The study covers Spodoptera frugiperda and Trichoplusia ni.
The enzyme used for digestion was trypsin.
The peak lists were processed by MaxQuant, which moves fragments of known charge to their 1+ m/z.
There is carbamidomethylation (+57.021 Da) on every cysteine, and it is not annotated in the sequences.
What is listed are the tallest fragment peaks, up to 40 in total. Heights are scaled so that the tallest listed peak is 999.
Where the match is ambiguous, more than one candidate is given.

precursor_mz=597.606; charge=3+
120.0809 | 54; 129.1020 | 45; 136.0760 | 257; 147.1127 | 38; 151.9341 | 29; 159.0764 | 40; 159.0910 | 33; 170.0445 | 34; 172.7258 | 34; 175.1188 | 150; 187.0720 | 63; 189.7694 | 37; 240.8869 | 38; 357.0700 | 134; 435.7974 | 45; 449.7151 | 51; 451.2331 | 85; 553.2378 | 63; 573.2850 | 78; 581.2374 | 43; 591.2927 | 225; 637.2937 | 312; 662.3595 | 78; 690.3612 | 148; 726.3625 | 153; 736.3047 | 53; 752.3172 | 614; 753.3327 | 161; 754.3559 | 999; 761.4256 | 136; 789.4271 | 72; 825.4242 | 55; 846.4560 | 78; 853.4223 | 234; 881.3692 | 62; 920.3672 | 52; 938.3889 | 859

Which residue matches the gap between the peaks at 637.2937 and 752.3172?
The spacing of 115.0235 matches asparagine (N) with deamidation, whose residue mass is 115.0269.

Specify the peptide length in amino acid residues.
15 residues in total.

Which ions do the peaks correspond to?
120.0809 [immonium F]; 136.0760 [immonium Y]; 159.0764 [int GE-28]; 175.1188 [y1]; 187.0720 [int GE]; 451.2331 [y3]; 573.2850 [b5-18]; 591.2927 [b5]; 637.2937 [y5]; 690.3612 [b6-64]; 726.3625 [a6]; 752.3172 [y6]; 754.3559 [b6]; 789.4271 [b7-64]; 825.4242 [a7]; 853.4223 [b7]; 881.3692 [y7]; 920.3672 [y8-18]; 938.3889 [y8]

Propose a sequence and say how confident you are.
RM[+15.9949]ISSYVGEN[+0.9840]GEFER
Conf.: firm, 99%

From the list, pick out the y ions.
y1, y3, y5, y6, y7 and y8.

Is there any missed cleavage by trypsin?
Missed after R1; count 1.